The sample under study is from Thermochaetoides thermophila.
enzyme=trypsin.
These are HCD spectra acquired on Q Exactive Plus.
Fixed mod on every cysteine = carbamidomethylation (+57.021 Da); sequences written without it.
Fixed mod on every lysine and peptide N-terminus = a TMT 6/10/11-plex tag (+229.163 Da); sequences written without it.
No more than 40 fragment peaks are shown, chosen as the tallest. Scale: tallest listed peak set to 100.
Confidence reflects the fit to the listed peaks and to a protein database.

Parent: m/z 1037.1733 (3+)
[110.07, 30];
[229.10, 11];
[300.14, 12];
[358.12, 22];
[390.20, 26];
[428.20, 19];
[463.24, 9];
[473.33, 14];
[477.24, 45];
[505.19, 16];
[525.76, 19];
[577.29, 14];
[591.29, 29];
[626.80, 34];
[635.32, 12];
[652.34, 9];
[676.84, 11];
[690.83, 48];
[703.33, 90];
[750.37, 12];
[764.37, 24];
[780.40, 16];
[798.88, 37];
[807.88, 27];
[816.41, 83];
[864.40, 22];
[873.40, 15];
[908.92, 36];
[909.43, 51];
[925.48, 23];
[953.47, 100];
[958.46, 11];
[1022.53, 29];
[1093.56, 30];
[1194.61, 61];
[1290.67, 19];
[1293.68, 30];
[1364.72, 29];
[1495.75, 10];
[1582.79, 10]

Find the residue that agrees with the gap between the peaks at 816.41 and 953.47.
For a gap of 137.06, the match is histidine (H), with residue mass 137.06.

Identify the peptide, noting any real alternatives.
CPTDLHPMAQFSMAVTALEQTSAFAR (confidence 0.99)

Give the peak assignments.
y6 at 652.34, y7 +Q at 780.40, y9 +LE at 1022.53, y10 +A at 1093.56, y11 +T at 1194.61, y12 +V at 1293.68, y13 +A at 1364.72, y14 +M at 1495.75, y15 +S at 1582.79, b1 +C at 390.20, b4 +PTD at 703.33, b5 +L at 816.41, b6 +H at 953.47, b6(2+) at 477.24, b7(2+) +P at 525.76, b8(2+) +M at 591.29, b9(2+) +A at 626.80, b10(2+) +Q at 690.83, b11(2+) +F at 764.37, b12(2+) +S at 807.88, b13(2+) +M at 873.40, b14(2+) +A at 908.92, b15(2+) +V at 958.46, y6-17 at 635.32, b12-18(2+) at 798.88, b13-18(2+) at 864.40, a6 at 925.48, PM internal at 229.10, PMA internal at 300.14, PMAQ internal at 428.20, H immonium at 110.07, b14(2+)+i at 909.43

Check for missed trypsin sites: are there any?
No missed cleavages.

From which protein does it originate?
Citrate synthase (CTHT_0008530, G0S029, Chaetomium thermophilum), residues 167 to 192.

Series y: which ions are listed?
y6, y7, y9, y10, y11, y12, y13, y14 and y15.